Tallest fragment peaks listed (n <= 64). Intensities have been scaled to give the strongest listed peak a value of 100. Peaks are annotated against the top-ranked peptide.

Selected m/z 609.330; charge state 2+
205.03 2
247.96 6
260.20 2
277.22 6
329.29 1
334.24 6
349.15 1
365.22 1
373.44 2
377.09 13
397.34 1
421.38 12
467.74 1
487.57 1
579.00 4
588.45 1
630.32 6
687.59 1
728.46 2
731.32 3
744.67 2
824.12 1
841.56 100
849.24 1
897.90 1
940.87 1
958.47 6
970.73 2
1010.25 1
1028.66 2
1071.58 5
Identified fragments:
260.20  y_2 +LK
744.67  y_7
841.56  y_8 +P
421.38  y_8(2+)
970.73  y_9 +E
247.96  b_2 +(+43.01)-GF
377.09  b_3 +E
630.32  b_6 +PGV
731.32  b_7 +T
958.47  b_9 +NI
1071.58  b_10 +L
Match: (+43.01)-GFEPGVTNILK, 90%
Modifications: carbamylation on the N-terminus
Molecular formula: C55H88N14O17
Intensity explained: 80%
Bond coverage: 7 of 10
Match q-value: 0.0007
Protein: Periostin (POSTN, Q15063)
Position in protein: 576-586
Observed mass: 1216.645 Da
Order taken from the database: G1-F2, G5-V6, N8-I9

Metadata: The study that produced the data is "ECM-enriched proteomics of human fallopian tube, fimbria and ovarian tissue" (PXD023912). This one is from Homo sapiens. Recorded for this sample: material: fimbria; clinical group: healthy; extract: ECM-enriched fraction. The enzyme used for digestion was trypsin. MS instrument: Q Exactive. MS2 resolution: low (0.5 m/z tolerance).